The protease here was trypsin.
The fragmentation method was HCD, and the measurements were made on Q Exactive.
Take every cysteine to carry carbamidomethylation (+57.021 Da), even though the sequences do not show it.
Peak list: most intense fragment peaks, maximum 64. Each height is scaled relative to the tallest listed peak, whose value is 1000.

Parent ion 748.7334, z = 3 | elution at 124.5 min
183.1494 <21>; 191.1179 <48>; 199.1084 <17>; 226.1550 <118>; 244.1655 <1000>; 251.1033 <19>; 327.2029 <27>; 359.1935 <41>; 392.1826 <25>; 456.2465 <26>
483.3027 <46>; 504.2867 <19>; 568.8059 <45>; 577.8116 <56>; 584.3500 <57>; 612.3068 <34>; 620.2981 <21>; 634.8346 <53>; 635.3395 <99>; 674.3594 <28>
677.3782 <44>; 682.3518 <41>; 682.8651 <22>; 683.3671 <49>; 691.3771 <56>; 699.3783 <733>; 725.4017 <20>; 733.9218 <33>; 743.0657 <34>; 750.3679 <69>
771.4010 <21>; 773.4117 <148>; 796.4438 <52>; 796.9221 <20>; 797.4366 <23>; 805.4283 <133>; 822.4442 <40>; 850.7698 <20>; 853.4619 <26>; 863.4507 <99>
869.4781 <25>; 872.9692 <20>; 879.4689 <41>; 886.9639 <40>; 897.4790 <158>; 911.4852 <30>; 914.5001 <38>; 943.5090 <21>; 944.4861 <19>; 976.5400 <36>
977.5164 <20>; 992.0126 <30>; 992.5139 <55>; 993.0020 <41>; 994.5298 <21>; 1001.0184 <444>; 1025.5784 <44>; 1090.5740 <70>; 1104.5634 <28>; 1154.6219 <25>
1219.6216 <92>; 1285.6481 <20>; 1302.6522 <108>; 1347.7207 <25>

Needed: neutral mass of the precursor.
2243.178 Da, from (m/z − 1.00728) × 3.

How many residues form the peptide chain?
It contains 19 residues.

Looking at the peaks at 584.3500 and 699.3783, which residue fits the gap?
Here the gap is 115.0283, a match for aspartate (D) with its residue mass of 115.0269.

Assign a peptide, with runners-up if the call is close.
RVNITDPTKENLLDYIDPK
ID confidence: 99%
Other candidates: -

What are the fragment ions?
244.1655 y2, 359.1935 y3, 635.3395 y5, 750.3679 y6, 863.4507 y7, 976.5400 y8, 1090.5740 y9, 1219.6216 y10, 1347.7207 y11, 674.3594 y11^2, 773.4117 y13^2, 483.3027 b4, 584.3500 b5, 699.3783 b6, 897.4790 b8, 1025.5784 b9, 1154.6219 b10, 577.8116 b10^2, 634.8346 b11^2, 691.3771 b12^2, 805.4283 b14^2, 886.9639 b15^2, 943.5090 b16^2, 1001.0184 b17^2, 226.1550 y2-H2O, 682.3518 b6-NH3, 879.4689 b8-H2O, 504.2867 b9-H2O^2, 568.8059 b10-H2O^2, 682.8651 b12-NH3^2, 796.9221 b14-NH3^2, 992.0126 b17-H2O^2, 992.5139 b17-NH3^2, 869.4781 a8, 743.0657 precursor-NH3^3, 199.1084 int(PT), 327.2029 int(VNI), 392.1826 int(LDY), 456.2465 int(PTKE)

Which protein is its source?
Thiazole synthase (thiG, O67926), residues 55 to 73.

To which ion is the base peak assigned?
Identity of m/z 244.1655: y2 - the last 2 residues (PK), charge 1+.

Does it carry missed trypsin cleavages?
Missed after R1 and K9; count 2.